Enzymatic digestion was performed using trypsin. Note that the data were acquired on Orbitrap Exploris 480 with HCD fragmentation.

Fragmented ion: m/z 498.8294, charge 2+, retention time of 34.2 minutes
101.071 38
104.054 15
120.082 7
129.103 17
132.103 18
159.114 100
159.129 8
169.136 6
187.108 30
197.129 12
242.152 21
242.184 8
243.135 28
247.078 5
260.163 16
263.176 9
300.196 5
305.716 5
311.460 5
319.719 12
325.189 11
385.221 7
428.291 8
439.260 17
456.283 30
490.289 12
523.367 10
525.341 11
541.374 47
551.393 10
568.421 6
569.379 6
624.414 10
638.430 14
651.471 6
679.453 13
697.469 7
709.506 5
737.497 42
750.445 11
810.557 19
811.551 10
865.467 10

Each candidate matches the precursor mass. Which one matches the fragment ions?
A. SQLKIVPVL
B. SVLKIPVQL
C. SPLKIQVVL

Answer: B

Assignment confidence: 0.99
Marked peaks:
- 101.071: immonium Q
- 132.103: y1+
- 159.114: a2+
- 169.136: internal-PV-CO
- 187.108: b2+
- 197.129: internal-PV
- 242.152: y2-H2O+
- 243.135: y2-NH3+
- 260.163: y2+
- 300.196: b3+
- 319.719: b6++
- 325.189: internal-PVQ
- 428.291: b4+
- 439.260: y4-NH3+
- 456.283: y4+
- 523.367: b5-H2O+
- 541.374: b5+
- 569.379: y5+
- 638.430: b6+
- 697.469: y6+
- 709.506: a7+
- 737.497: b7+
- 810.557: y7+